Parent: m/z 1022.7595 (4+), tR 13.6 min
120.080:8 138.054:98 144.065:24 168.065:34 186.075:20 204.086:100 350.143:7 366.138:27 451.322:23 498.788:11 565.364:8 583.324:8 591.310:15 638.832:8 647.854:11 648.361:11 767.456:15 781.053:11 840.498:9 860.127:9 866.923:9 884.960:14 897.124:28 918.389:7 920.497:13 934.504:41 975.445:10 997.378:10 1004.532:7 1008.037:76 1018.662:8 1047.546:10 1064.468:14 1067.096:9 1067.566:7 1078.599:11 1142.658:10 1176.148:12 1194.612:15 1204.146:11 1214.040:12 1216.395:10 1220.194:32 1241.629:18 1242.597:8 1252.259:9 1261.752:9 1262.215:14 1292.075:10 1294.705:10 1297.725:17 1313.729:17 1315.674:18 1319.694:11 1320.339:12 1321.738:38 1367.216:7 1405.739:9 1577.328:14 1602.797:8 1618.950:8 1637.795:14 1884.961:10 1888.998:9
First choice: [+304.2071]-FAMLANNNLQILNINK[+304.2071] with an N-glycan of about 1648 Da, composition not settled, taking the precursor as the M+1 isotope peak (very likely, 90%)
Assignments:
120.080 8 immonium F
138.054 98 oxonium HexNAc fragment
144.065 24 oxonium HexNAc fragment
168.065 34 oxonium HexNAc-2H2O
186.075 20 oxonium HexNAc-H2O
204.086 100 oxonium HexNAc
350.143 7 n/a
366.138 27 oxonium HexHexNAc
451.322 23 y1
498.788 11 n/a
565.364 8 y2
583.324 8 n/a
591.310 15 n/a
638.832 8 n/a
647.854 11 n/a
648.361 11 n/a
767.456 15 b4
781.053 11 n/a
840.498 9 n/a
860.127 9 n/a
866.923 9 n/a
884.960 14 n/a
897.124 28 n/a
918.389 7 n/a
920.497 13 n/a
934.504 41 b6-H2O
975.445 10 n/a
997.378 10 n/a
1004.532 7 n/a
1008.037 76 n/a
1018.662 8 y6
1047.546 10 n/a
1064.468 14 n/a
1067.096 9 n/a
1067.566 7 n/a
1078.599 11 n/a
1142.658 10 n/a
1176.148 12 n/a
1194.612 15 n/a
1204.146 11 n/a
1214.040 12 n/a
1216.395 10 n/a
1220.194 32 Y0++
1241.629 18 n/a
1242.597 8 n/a
1252.259 9 n/a
1261.752 9 n/a
1262.215 14 n/a
1292.075 10 n/a
1294.705 10 n/a
1297.725 17 n/a
1313.729 17 n/a
1315.674 18 n/a
1319.694 11 n/a
1320.339 12 n/a
1321.738 38 Y1++
1367.216 7 n/a
1405.739 9 n/a
1577.328 14 n/a
1602.797 8 n/a
1618.950 8 n/a
1637.795 14 n/a
1884.961 10 n/a
1888.998 9 n/a

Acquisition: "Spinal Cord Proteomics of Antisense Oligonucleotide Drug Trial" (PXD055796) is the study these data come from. Sample origin: Homo sapiens. Protein digestion was performed with trypsin. Spectra were recorded on Orbitrap Astral using HCD fragmentation.